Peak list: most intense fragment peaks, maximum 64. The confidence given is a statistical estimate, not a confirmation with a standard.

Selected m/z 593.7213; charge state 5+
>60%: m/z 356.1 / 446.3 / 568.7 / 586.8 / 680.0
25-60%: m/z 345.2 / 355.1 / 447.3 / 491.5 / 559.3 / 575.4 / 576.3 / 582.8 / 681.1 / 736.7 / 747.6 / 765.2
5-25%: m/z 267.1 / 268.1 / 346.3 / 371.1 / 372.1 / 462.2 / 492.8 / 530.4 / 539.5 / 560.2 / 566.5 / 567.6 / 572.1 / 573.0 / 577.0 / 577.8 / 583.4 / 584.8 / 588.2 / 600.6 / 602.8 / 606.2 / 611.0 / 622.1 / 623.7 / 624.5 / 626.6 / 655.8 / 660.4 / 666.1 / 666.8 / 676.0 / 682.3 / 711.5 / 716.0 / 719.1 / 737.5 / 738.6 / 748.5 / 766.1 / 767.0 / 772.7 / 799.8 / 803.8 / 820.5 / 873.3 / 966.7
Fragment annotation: 345.2 is y3, 446.3 is y4, 447.3 is y4 iso1, 491.5 is b13^3, 559.3 is y5, 560.2 is y5 iso1, 575.4 is y10^2, 611.0 is y11^2, 660.4 is y6, 680.0 is b12^2, 719.1 is y13^2, 736.7 is b13^2, 747.6 is y14^2, 765.2 is b14^2, 820.5 is y7, 873.3 is b16^2
Putative IDs:
1. LSLHRPALEDLLLGSEAN(deam)LTC(cam)TLTGLR [high]
Calculated mass: 2963.5750 Da; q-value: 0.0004; Precursor neutral mass: 2963.570 Da; Order not fixed by the main ion series: L1-L12, S15-E16, N18-T20, G25-R27

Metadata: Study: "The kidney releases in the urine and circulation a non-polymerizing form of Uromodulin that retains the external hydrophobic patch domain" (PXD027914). Material from Homo sapiens was analysed. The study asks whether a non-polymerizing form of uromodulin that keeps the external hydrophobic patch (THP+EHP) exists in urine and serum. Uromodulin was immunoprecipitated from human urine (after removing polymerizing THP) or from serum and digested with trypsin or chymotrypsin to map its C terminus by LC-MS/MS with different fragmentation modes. Conditions of this sample: method: Orbitrap Fusion Lumos, trypsin digest, CID. Digested with trypsin. The fragments were produced by CID. Fragment m/z values are accurate only to about 0.5.